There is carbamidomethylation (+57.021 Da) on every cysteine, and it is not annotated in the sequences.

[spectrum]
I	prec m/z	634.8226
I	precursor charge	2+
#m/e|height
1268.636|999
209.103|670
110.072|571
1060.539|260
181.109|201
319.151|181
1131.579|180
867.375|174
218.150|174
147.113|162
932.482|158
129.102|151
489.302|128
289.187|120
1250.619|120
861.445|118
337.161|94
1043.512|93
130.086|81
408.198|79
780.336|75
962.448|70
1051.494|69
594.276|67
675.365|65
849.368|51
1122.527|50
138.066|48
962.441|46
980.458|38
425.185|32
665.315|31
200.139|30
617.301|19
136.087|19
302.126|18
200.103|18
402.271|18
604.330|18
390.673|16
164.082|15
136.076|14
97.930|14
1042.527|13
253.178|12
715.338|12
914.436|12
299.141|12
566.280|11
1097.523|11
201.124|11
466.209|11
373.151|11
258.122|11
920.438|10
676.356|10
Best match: HAQAWADSLAAK
Reliability: confident
Elemental formula: C56H85N17O17
Calculated mass: 1267.6309 Da
Mass error: -0.2 ppm
Backbone bonds with an ion: 11 of 11
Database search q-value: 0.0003
Protein match: SCP domain-containing protein (NEMVEDRAFT_v1g207412, A7S660)
Residues the ladder does not order: none
Peak annotations: {"110.072": "imm(H)", "129.102": "y1-H2O", "130.086": "y1-NH3", "147.113": "y1", "181.109": "a2", "200.103": "internal-AQ", "200.139": "y2-H2O", "201.124": "y2-NH3", "209.103": "b2", "218.150": "y2", "258.122": "internal-AW", "289.187": "y3", "319.151": "b3-H2O", "337.161": "b3", "373.151": "internal-WAD", "390.673": "b7++", "402.271": "y4", "408.198": "b4", "425.185": "b8-H2O++", "489.302": "y5", "566.280": "a5", "594.276": "b5", "604.330": "y6", "665.315": "b6", "675.365": "y7", "780.336": "b7", "849.368": "b8-H2O", "861.445": "y8", "867.375": "b8", "932.482": "y9", "962.448": "b9-H2O", "980.458": "b9", "1042.527": "y10-H2O", "1043.512": "y10-NH3", "1051.494": "b10", "1060.539": "y10", "1122.527": "b11", "1131.579": "y11", "1268.636": "prec"}

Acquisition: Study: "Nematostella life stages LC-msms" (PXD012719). Species of origin: Nematostella vectensis. The enzyme used for digestion was trypsin. MS instrument: Q Exactive. These are deconvoluted peaks, so an ion of higher charge, the precursor included, can appear at its 1+ m/z.